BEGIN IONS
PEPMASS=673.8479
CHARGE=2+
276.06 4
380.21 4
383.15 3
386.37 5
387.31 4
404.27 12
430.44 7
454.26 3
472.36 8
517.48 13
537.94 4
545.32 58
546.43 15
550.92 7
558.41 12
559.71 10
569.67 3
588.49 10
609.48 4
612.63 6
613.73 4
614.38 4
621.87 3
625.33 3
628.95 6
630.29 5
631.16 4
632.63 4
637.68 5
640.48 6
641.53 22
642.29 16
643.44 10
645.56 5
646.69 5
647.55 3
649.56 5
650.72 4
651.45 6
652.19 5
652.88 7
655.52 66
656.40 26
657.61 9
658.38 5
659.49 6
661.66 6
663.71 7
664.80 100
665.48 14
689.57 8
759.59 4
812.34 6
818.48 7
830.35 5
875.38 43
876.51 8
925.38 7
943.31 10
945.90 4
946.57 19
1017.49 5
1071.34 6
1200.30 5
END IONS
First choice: LDTAAGETAIQEK, confident, 99%
Mods: none | Precursor mass error: +6.5 ppm | Explained intensity: 41% | Cleavages seen: 10 of 12 | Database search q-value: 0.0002
Peak labels:
276.06 → y2+
404.27 → y3+
517.48 → y4+
588.49 → y5+
689.57 → y6+
818.48 → y7+
875.38 → y8+
946.57 → y9+
1017.49 → y10+
559.71 → y11++
472.36 → b5+
759.59 → b8+
830.35 → b9+
943.31 → b10+
386.37 → y3-H2O+
383.15 → b4-H2O+
454.26 → b5-H2O+
640.48 → b7-H2O+
812.34 → b9-H2O+
664.80 → precursor-H2O++
876.51 → y8+ M+1

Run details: Organisms in this study: Bathymodiolus thermophilus and Bathymodiolus azoricus. Sample conditions: material: gill tissue. Proteins were subjected to digestion with trypsin. Fragments were measured at unit resolution, so match them within 0.5 m/z.